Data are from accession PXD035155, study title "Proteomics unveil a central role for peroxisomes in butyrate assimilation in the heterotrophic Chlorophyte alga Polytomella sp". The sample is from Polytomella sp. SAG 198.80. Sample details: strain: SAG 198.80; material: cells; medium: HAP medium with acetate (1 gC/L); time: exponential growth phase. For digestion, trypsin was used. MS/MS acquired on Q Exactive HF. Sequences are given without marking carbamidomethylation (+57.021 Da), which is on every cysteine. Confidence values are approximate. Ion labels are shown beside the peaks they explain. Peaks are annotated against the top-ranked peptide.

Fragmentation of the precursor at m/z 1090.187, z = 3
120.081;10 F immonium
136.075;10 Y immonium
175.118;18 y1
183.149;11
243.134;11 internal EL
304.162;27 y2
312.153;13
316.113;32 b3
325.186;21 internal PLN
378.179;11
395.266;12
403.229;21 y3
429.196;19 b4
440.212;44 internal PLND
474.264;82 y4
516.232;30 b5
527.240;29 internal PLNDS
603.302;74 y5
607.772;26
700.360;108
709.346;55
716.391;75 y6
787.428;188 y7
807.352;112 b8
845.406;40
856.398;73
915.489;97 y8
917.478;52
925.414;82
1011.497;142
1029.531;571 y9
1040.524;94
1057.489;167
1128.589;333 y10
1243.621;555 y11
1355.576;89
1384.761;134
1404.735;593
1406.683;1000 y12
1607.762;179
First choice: ADELSSGFPLNDSSIESIYDVNQAIEAVER (prob. 99%)
Modifications: none
Chemical formula: C140H218N36O54
Calculated monoisotopic mass: 3267.5419 Da
Share of listed intensity explained: 64%
Backbone bonds with an ion: 16 of 29
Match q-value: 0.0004
Protein match: Membrane insertase YidC/Oxa/ALB C-terminal domain-containing protein (PPAR00522_LOCUS14519, A0A7S0VCD6)
Neutral mass: 3267.539 Da
Stretches of unproven order: A1-E3, S6-F8, P9-I18